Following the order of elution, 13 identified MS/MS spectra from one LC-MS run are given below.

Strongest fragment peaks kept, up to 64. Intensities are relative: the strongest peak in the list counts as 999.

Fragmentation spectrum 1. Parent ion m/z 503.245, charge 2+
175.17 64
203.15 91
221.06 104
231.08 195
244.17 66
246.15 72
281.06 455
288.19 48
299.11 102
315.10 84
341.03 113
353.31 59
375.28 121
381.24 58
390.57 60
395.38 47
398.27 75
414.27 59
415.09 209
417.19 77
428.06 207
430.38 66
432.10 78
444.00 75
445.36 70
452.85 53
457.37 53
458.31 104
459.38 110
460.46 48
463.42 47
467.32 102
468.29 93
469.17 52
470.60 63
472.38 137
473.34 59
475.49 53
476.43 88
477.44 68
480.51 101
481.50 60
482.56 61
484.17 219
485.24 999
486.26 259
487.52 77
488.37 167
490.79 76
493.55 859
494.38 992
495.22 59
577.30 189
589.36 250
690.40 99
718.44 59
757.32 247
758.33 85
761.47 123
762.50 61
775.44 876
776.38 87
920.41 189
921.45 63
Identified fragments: y1 175.17; a2 203.15; b2 231.08; y2 246.15; b3 288.19; y3 375.28; b4 417.19; y8^2+ 452.85; y4 488.37; precursor-H2O^2+ 494.38; y5 589.36; y6 718.44; y7 775.44; y7 iso1 776.38
Top candidate: TEGETLEAR
Certainty: very strong
Matched intensity: 31%

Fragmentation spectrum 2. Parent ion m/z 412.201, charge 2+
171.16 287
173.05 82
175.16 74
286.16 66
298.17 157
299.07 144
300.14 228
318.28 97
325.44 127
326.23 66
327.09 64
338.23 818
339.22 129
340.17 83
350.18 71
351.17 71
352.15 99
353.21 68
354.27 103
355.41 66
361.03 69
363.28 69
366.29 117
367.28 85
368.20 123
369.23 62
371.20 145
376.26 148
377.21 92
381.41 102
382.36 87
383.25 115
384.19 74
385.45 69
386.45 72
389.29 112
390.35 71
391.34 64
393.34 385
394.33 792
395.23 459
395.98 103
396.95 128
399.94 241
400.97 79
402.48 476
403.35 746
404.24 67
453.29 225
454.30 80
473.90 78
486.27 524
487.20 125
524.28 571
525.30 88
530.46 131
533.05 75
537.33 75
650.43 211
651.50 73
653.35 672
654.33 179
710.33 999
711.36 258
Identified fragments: b2 171.16; y1 175.16; b3 300.14; y2 338.23; b4 371.20; precursor-H2O^2+ 403.35; y3 453.29; y3 iso1 454.30; b5 486.27; b5 iso1 487.20; y4 524.28; y4 iso1 525.30; y5 653.35; y5 iso1 654.33; y6 710.33; y6 iso1 711.36
Top candidate: IGEADYR
Certainty: very strong
Matched intensity: 48% | Source protein: Replication factor C small subunit (rfcS, A0A558FSZ8)

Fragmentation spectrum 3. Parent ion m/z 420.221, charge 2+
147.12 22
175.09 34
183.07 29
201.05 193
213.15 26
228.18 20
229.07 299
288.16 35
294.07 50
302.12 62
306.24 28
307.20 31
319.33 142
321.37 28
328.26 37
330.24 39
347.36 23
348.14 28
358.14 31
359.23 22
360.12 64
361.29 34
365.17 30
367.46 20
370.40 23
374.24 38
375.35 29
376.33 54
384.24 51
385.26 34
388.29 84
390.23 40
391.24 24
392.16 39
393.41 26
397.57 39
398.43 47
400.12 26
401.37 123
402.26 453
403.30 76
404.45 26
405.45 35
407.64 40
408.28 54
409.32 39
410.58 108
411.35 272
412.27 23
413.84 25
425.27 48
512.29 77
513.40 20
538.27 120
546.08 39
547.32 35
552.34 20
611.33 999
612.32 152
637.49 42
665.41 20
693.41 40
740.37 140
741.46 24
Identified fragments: y1 147.12; a2 201.05; b2 229.07; b3 328.26; y3 365.17; precursor-H2O^2+ 411.35; y4 512.29; y4 iso1 513.40; y5 611.33; y5 iso1 612.32; b6 693.41; y6 740.37; y6 iso1 741.46
Top candidate: VEVM[Oxidation]AFK
Certainty: very strong
Matched intensity: 47% | Source protein: NYN domain-containing protein (FQA18_11850, A0A558G9L6)

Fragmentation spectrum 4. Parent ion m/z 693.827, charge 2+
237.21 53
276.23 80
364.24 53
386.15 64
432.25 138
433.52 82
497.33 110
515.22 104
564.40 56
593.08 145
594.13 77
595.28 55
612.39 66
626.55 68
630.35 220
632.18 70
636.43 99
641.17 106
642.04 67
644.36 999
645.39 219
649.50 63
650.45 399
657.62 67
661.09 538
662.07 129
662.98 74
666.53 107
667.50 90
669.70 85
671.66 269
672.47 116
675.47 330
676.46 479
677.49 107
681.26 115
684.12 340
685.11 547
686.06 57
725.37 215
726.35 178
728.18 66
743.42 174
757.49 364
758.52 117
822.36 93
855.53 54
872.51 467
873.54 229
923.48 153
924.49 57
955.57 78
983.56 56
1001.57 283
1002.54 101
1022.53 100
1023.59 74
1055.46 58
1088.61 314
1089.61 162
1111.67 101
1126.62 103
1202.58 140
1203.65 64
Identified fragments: y2 276.23; b4 386.15; y4 432.25; b5-H2O 497.33; b5 515.22; b6-H2O 612.39; b6 630.35; y6 644.36; y6 iso1 645.39; y12^2+ 650.45; precursor-H2O^2+ 685.11; b7-H2O 725.37; b7 743.42; y7 757.49; y7 iso1 758.52; b8-H2O 822.36; y8-NH3 855.53; y8 872.51; y8 iso1 873.54; b9 955.57; y9-H2O 983.56; y9 1001.57; y9 iso1 1002.54; y10 1088.61; y10 iso1 1089.61; b11 1111.67; y11 1202.58; y11 iso1 1203.65
Top candidate: SPNSEDLPDGVEK
Certainty: strong
Matched intensity: 56%

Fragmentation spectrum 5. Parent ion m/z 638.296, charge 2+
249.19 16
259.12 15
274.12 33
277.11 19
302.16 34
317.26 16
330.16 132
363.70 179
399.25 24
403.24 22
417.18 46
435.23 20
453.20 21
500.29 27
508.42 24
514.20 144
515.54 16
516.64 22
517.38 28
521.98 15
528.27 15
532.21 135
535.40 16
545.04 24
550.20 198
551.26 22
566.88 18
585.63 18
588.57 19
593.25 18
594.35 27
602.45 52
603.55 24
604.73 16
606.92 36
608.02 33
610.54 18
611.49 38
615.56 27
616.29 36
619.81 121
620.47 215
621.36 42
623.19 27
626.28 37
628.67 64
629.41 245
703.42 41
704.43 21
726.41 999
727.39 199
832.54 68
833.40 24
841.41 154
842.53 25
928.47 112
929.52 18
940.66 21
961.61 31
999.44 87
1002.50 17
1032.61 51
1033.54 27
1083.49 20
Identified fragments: b2-H2O 259.12; y2 274.12; b2 277.11; b3-H2O 330.16; y6^2+ 363.70; y3 403.24; b4-H2O 417.18; b4 435.23; y9^2+ 500.29; y4-H2O 514.20; y4 or b5-H2O 532.21; b5 550.20; b5 iso1 551.26; y6 726.41; y6 iso1 727.39; y7 841.41; y7 iso1 842.53; y8 928.47; y8 iso1 929.52; y9 999.44; b10-H2O 1083.49
Top candidate: EFASDPPEEVR
Certainty: very strong
Matched intensity: 60%

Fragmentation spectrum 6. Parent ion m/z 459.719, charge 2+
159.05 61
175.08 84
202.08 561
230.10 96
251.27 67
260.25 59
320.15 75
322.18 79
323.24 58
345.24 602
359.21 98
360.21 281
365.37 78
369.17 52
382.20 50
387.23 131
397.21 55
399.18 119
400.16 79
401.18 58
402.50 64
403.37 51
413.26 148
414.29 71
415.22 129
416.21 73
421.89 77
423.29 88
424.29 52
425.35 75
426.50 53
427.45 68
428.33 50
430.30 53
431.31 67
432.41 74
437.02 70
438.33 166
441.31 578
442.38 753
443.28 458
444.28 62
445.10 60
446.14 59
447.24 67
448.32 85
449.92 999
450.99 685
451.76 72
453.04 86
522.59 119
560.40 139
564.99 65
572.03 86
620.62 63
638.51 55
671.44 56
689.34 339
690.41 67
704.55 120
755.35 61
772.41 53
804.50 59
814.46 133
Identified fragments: W immonium 159.05; a2 202.08; b2 230.10; y2 260.25; y5^2+ 345.24; b3 359.21; y4 560.40; y5-H2O 671.44; y5 689.34; y5 iso1 690.41; b6-NH3 755.35; b6 772.41; y6 804.50
Top candidate: NDENWLK
Certainty: very strong
Matched intensity: 24% | Source protein: DUF4013 domain-containing protein (JK351_16220, A0A8T5D1L5)

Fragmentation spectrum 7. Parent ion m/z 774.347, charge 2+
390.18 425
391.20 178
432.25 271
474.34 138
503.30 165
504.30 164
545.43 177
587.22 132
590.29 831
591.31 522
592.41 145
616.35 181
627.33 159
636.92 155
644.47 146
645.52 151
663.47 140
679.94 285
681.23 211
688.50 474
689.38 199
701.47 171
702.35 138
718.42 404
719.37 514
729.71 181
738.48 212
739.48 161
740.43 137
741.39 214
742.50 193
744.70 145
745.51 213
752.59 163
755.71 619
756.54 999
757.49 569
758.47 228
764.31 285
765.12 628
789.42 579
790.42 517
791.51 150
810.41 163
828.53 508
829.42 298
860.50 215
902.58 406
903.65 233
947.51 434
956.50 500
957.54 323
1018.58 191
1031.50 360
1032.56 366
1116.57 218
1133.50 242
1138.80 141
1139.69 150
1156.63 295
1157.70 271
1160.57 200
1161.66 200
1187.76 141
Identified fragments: y4 432.25; y9^2+ 474.34; y5 545.43; y6 616.35; b7 688.50; b7 iso1 689.38; y7 745.51; precursor-H2O^2+ 765.12; y8 860.50; y9 947.51; y10 1018.58; b11 1116.57; y11 1133.50
Top candidate: ADLDDASDEAIADAR
Certainty: very strong
Matched intensity: 19%

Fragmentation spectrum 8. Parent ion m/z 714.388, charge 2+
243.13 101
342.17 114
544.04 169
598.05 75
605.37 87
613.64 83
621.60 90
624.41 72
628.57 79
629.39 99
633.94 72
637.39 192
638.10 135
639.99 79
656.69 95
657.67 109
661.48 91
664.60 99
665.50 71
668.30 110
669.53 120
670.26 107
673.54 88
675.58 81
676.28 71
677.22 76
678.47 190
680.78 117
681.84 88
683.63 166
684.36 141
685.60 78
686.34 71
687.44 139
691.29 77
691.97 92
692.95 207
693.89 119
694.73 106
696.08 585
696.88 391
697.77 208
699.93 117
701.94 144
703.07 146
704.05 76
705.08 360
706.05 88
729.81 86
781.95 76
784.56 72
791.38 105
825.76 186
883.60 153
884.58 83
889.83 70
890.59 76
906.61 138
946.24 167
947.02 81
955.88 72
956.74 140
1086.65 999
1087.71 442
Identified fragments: b3 243.13; b4 342.17; y10^2+ 544.04; b7 637.39; y13^2+ 657.67; precursor-H2O^2+ 705.08; y7 791.38; y8 890.59; y10 1086.65; y10 iso1 1087.71
Top candidate: NAGVPVVTMGDVIR
Certainty: strong
Matched intensity: 29% | Source protein: Flagellar hook-basal body complex protein FliE (fliE, A0A558GAD8)

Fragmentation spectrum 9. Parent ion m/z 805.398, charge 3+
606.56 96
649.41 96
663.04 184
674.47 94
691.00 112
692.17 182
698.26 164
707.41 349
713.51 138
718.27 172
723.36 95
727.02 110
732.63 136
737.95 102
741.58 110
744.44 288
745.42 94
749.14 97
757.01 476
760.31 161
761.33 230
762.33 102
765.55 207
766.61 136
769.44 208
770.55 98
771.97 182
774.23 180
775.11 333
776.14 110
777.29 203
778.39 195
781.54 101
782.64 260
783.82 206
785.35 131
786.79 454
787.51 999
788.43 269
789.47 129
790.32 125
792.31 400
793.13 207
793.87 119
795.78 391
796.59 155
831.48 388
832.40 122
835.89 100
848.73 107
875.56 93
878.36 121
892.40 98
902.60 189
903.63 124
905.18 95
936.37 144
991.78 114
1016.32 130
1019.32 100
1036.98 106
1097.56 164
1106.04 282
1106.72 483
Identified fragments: b6 649.41; b13^2+ 707.41; y7 744.44; y7 iso1 745.42; b14^2+ 757.01; y15^2+ 782.64; b15^2+ 792.31; y8 831.48; y8 iso1 832.40; y9 902.60; y9 iso1 903.63
Top candidate: LVESGYDSYQSIAVASPGELSNK
Certainty: strong
Matched intensity: 23% | Source protein: DNA repair and recombination protein RadA (radA, Q48328)

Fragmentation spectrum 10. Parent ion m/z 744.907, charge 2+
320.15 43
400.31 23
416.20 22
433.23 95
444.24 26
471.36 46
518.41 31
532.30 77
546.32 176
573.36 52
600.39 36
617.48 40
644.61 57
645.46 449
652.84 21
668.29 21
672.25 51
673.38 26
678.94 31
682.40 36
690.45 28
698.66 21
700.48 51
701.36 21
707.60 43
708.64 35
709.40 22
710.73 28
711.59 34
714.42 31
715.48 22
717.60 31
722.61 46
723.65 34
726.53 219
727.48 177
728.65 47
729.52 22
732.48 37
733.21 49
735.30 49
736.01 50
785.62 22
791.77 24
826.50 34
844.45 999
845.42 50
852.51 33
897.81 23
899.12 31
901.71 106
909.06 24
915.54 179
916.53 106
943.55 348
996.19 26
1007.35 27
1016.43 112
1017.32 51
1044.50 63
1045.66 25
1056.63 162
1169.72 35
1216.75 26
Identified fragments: b3 320.15; b4 433.23; a5 518.41; b5 546.32; a6 617.48; b6 645.46; y6 690.45; y8-H2O 826.50; y8 844.45; y8 iso1 845.42; y9 943.55; y10 1056.63; y11 1169.72
Top candidate: GYVIIVPGTEVGER
Certainty: strong
Matched intensity: 50% | Source protein: TRAM domain-containing protein (FQA18_15350, A0A558G7R4)

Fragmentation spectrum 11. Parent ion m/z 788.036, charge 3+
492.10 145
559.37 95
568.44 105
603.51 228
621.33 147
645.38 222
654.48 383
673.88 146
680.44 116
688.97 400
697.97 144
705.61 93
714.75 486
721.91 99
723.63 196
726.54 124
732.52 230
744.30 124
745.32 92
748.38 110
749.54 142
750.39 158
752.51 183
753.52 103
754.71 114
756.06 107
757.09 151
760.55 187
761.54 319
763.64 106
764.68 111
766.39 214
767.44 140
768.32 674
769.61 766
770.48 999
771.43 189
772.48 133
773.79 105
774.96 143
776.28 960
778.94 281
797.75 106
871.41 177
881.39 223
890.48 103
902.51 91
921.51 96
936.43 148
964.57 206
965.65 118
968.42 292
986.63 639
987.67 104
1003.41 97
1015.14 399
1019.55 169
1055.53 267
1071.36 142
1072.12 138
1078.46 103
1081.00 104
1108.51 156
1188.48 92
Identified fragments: y4 492.10; b11^2+ 568.44; y5 621.33; b13^2+ 654.48; b14-H2O^2+ 688.97; b14^2+ 697.97; y6 768.32; b17^2+ 871.41; y7 881.39; y8 968.42; b19^2+ 986.63; y9 1055.53; b10 1078.46; b21^2+ 1108.51
Top candidate: TTITNM[Oxidation]GTELGATSSLFETDEK
Certainty: strong
Matched intensity: 28%

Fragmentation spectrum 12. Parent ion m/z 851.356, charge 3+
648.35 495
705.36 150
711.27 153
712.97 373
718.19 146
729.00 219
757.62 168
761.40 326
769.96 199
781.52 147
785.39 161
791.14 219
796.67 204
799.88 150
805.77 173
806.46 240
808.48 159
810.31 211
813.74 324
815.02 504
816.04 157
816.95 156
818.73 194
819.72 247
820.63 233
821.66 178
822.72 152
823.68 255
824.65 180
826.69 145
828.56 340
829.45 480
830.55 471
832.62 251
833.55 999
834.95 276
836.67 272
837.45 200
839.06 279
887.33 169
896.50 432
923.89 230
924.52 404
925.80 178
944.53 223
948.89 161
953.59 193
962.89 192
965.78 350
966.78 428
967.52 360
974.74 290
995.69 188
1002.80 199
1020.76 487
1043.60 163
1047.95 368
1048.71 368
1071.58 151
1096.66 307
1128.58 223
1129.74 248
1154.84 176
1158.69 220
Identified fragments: y6 648.35; b12^2+ 712.97; y7 761.40; b14^2+ 815.02; b15^2+ 896.50; y8 924.52; y9 1071.58; b19^2+ 1096.66; y10 1128.58
Top candidate: M[Oxidation]RDEPGTYDDDLGM[Oxidation]YLSEAADR
Certainty: strong
Matched intensity: 19% | Source protein: Cobaltochelatase subunit CobN (cobN, A0A8T5CIJ4)

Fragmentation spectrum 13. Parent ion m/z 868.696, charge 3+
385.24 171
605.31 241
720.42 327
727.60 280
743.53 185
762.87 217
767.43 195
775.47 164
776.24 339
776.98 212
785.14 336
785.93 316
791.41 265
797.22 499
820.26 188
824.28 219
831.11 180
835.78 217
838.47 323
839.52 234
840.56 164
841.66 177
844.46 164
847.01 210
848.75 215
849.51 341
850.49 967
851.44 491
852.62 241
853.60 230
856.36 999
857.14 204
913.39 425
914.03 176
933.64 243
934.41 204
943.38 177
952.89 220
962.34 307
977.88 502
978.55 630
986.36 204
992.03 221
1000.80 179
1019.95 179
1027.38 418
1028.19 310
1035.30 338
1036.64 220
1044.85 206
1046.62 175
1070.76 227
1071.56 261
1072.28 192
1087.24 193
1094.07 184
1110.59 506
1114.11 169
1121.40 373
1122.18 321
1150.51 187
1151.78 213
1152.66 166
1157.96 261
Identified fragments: y3 385.24; y5 605.31; y6 720.42; b13^2+ 785.14; y7 849.51; b16^2+ 1000.80; y8 1035.30; y18^2+ 1071.56; b18^2+ 1110.59; y9 1150.51
Top candidate: EWFEHHTGEDADDWEDGYPIR
Certainty: strong
Matched intensity: 16% | Source protein: Vitamin B12-dependent ribonucleotide reductase (JK351_13515, A0A8T5CFG5)

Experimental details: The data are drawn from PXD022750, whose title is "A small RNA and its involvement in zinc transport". Sample origin: Haloferax volcanii. Conditions of this sample: strain: H66; genotype: wild type; material: cells; extract: cytosolic fraction; medium: Hv-Ca medium with uracil; time: exponential phase (OD650 0.6-0.74). Protein cleavage by trypsin. Mass spectrometer: LTQ Orbitrap Velos. Fragmentation method: CID. The fragment scans are low resolution (about ±0.5 m/z).